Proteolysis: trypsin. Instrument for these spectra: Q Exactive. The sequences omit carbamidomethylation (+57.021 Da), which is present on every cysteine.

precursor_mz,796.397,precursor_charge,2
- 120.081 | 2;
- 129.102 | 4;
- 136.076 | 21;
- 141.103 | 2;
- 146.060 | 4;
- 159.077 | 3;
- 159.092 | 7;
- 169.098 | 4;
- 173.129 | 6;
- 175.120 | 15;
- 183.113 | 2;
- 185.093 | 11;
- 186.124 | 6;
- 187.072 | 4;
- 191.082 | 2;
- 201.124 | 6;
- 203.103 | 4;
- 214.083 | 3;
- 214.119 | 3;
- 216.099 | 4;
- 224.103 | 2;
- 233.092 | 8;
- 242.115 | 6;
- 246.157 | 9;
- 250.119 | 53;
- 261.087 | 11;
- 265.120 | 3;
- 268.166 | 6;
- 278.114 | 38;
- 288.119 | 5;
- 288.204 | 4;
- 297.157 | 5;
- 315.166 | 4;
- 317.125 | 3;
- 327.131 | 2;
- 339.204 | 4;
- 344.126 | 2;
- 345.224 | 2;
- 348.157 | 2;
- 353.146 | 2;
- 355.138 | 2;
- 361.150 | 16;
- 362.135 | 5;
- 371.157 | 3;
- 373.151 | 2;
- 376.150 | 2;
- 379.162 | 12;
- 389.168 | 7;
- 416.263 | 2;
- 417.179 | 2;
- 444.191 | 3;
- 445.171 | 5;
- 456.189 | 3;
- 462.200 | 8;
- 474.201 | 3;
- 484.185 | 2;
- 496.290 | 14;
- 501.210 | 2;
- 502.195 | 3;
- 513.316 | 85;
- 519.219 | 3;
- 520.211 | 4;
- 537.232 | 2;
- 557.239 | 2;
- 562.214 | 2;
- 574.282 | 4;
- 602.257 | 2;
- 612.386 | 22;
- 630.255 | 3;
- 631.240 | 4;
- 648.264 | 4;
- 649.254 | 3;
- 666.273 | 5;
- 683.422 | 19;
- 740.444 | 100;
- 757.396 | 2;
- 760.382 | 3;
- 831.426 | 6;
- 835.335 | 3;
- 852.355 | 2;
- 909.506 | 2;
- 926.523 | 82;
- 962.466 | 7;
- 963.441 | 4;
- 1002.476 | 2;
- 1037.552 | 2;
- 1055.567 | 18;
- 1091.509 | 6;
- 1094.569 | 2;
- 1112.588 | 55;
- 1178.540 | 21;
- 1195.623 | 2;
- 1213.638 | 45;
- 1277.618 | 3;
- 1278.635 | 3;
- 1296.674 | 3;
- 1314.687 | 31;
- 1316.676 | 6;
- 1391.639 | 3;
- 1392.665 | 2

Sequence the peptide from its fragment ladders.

Precursor m/z = 796.397, charge = 2+, neutral mass = 1590.779 Da.

y series | from C-terminus | start H2O + H+ (19.018):
y1 175.120: +156.102 = R
y2 246.157: +71.037 = A
y3 345.224: +99.067 = V
y4 416.263: +71.039 = A
y5 513.316: +97.053 = P
y6 612.386: +99.070 = V
y7 683.422: +71.036 = A
y8 740.444: +57.022 = G
y9 926.523: +186.079 = W
y10 1055.567: +129.044 = E
y11 1112.588: +57.021 = G
y12 1213.638: +101.050 = T
y13 1314.687: +101.049 = T
Difference between MH+ and the last y ion: 277.10 = tentatively N + Y, order unknown

From a start of one proton (1.007), the b ions read from the N-terminal end:
b2 278.114: +277.107 = tentatively N + Y, order unknown
b3 379.162: +101.048 = T
b5 537.232: +158.070 = tentatively A + S, or G + T, order unknown
b6 666.273: +129.041 = E
b7 852.355: +186.082 = W

Putting the steps together: [277.107 Da]TTGEWGAVPAVAR. This is not a full sequence.

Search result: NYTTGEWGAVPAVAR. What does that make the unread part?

NY weighs 277.106, for the gap of 277.107.
The peptide's calculated mass is 1590.779 Da.

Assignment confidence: 99%
Peak identities: y_8 = 740.444, y_5 = 513.316, y_9 = 926.523, y_11 = 1112.588, a_2 = 250.119, y_12 = 1213.638, b_2 = 278.114, y_13 = 1314.687, y_6 = 612.386, immonium Y = 136.076, y_7 = 683.422, y_10 = 1055.567, b_3-18 = 361.150, y_1 = 175.120, y_5-17 = 496.290, b_3 = 379.162, internal TT-18 = 185.093, b_2-17 = 261.087, y_2 = 246.157, b_4-18 = 462.200, internal TTGE = 389.168, immonium W = 159.092, internal AVP = 268.166, internal TGE = 288.119, b_3-17 = 362.135, b_6 = 666.273, internal TT = 203.103, internal PA = 169.098, b_6-18 = 648.264, internal GE = 187.072, b_5-17 = 520.211, internal AVPA = 339.204, internal EWGA = 444.191, b_5-18 = 519.219, b_6-17 = 649.254, b_7-17 = 835.335, internal TG = 159.077, y_13-18 = 1296.674, internal TGEW = 474.201, internal YT = 265.120, internal GEW = 373.151, y_12-18 = 1195.623, y_11-18 = 1094.569, internal PA-28 = 141.103, y_10-18 = 1037.552, y_3 = 345.224, b_7 = 852.355, internal GEW-18 = 355.138, y_4 = 416.263, b_5 = 537.232